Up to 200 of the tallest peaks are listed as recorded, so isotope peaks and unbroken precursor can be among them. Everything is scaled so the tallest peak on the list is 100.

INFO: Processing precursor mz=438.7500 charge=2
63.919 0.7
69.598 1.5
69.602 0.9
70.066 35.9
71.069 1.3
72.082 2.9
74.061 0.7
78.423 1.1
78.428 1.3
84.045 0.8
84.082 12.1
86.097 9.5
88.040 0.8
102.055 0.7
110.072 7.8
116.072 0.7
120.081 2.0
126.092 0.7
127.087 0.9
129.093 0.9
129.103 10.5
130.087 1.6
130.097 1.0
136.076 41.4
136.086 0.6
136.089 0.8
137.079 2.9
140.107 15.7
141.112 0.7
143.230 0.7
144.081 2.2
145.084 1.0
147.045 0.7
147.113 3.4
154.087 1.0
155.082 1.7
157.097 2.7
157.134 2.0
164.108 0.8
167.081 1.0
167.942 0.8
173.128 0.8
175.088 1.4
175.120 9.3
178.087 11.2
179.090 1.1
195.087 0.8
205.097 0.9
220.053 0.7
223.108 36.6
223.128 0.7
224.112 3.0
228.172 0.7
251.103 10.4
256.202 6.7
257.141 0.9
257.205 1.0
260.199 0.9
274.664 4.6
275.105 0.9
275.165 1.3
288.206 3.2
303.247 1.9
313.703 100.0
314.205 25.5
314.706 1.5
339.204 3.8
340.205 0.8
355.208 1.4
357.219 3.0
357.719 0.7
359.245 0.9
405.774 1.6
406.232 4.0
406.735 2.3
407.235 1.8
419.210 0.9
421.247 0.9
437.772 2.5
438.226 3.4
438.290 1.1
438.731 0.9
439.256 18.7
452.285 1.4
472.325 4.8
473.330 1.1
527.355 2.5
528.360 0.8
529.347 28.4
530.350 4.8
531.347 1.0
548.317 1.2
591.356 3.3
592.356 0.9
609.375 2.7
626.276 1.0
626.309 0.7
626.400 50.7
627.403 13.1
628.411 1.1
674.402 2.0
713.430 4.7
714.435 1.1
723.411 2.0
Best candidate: YSPGK[Propionyl]LR, 90%
Chemical formula: C40H65N11O11
Theoretical neutral mass: 875.4865 Da
Bond coverage: 6 of 6
Taxon: Homo sapiens
Neutral mass: 875.485 Da
Order not shown by the fragments: none
Peaks accounted for:
mz,ion
313.703,y5 2+
626.400,y5
136.076,Y immonium
223.108,a2
70.066,P immonium
529.347,y4
314.205,y5 2+ 13C
627.403,y5 13C
251.103,b2
86.097,L/I immonium
175.120,y1
530.350,y4 13C
472.325,y3
713.430,y6
339.204,int(PGK[Propionyl])
288.206,y2
357.219,y6 2+
224.112,a2 13C
137.079,Y immonium 13C
609.375,y5-NH3
155.082,int(PG)
314.706,y5 2+ 13C2
452.285,int(PGK[Propionyl]L)
71.069,P immonium 13C
473.330,y3 13C
628.411,y5 13C2
714.435,y6 13C
127.087,int(PG-CO)
340.205,int(PGK[Propionyl]) 13C
357.719,y6 2+ 13C

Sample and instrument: The sample analysed here came from Homo sapiens. Sample conditions: strain: U2OS; material: cells (histone gel bands from total extract). Protein digestion was performed with trypsin. Acquisition: HCD on Q Exactive HF.